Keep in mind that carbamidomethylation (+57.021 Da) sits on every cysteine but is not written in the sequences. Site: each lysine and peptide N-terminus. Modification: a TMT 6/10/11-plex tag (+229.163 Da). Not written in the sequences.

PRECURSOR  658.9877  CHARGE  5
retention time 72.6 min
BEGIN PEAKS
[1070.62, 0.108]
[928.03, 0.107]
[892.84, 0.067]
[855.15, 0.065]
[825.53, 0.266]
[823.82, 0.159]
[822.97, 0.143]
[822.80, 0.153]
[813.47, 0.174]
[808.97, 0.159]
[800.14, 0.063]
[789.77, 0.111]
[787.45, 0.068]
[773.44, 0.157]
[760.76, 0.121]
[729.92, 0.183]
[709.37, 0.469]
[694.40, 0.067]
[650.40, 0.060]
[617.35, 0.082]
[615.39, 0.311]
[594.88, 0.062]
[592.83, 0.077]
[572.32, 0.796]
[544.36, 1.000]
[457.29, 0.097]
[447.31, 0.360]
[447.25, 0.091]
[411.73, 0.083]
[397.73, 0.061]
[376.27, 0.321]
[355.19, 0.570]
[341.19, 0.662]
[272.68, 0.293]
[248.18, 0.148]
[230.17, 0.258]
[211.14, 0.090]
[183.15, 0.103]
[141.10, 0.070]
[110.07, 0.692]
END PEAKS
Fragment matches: 376.27 is y1; 447.31 is y2; 544.36 is y3; 272.68 is y3++; 615.39 is y4; 825.53 is y6; 800.14 is y16+++; 823.82 is y17+++; 457.29 is b2; 572.32 is b3; 709.37 is b4; 355.19 is b4++; 411.73 is b5++; 447.25 is b6++; 760.76 is b14+++; 789.77 is b15+++; 822.80 is b16+++; 855.15 is b17+++; 892.84 is b18+++; 183.15 is int PL-CO; 211.14 is int PL; 110.07 is Imm-H; 230.17 is cleaved tag
Sequence: VQDHIASELLKN[Deamidated]KDSVPLAPAK
How sure: 50%
Other contenders: VQDHIASELLKNKDSVPLAPAK via the M+1 peak (40%)
Source protein: Microtubule-associated protein 6 (Map6, Q7TSJ2)
Neutral mass: 3289.902 Da

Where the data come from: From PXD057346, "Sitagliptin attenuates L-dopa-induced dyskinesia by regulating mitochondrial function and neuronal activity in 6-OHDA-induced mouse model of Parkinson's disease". The material is from Mus musculus. Experimental condition: run type: fraction series; material: striatum; mixed conditions: vehicle + L-dopa and sitagliptin + L-dopa; fraction: fraction 11. The digestion used trypsin. Run on Orbitrap Exploris 240, fragmented with HCD.